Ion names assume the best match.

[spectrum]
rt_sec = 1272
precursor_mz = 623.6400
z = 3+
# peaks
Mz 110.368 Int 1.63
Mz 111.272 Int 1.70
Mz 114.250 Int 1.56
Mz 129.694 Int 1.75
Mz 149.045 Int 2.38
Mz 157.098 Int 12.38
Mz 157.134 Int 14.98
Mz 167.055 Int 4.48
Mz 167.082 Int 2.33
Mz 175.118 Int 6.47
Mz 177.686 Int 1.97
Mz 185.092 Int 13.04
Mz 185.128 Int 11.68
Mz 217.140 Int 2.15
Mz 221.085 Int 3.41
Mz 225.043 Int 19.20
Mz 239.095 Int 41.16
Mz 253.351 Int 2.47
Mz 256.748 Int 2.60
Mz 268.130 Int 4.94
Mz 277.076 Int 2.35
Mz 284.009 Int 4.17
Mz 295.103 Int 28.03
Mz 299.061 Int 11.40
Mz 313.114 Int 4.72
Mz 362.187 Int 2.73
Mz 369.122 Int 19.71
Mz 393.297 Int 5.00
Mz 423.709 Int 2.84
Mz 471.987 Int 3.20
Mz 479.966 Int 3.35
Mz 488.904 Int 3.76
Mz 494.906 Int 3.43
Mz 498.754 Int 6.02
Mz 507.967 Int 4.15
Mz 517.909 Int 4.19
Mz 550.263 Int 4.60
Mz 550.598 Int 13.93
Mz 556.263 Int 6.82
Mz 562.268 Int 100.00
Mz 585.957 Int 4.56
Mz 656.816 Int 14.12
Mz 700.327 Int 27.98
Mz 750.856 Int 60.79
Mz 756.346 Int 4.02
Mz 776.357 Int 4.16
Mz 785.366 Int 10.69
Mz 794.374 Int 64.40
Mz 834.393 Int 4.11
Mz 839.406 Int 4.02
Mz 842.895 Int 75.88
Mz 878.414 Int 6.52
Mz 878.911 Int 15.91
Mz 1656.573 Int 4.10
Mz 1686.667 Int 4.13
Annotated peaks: 562.268: y16+++, 842.895: y16++, 794.374: y15++, 750.856: y14++, 700.327: y13++, 157.134: a2+, 656.816: y12++, 185.092: int(PS), 157.098: int(PS-CO), 185.128: b2+, 785.366: y15-H2O++, 878.414: y17++, 175.118: y1+, 550.263: int(PSPNGP), 834.393: y16-NH3++, 839.406: y8+, 167.082: int(PS-H2O)
Peptide matches:
- IAPSTSSTERPSPNGPDR | 90%
Mods: none; Molecular formula: C76H125N25O30; Intensity explained: 63%; Backbone bonds with an ion: 8 of 17; Observed mass: 1867.898 Da; Order not shown by the fragments: S7-R10, P11-D17

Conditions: Derived from Homo sapiens. Fragmentation type: HCD.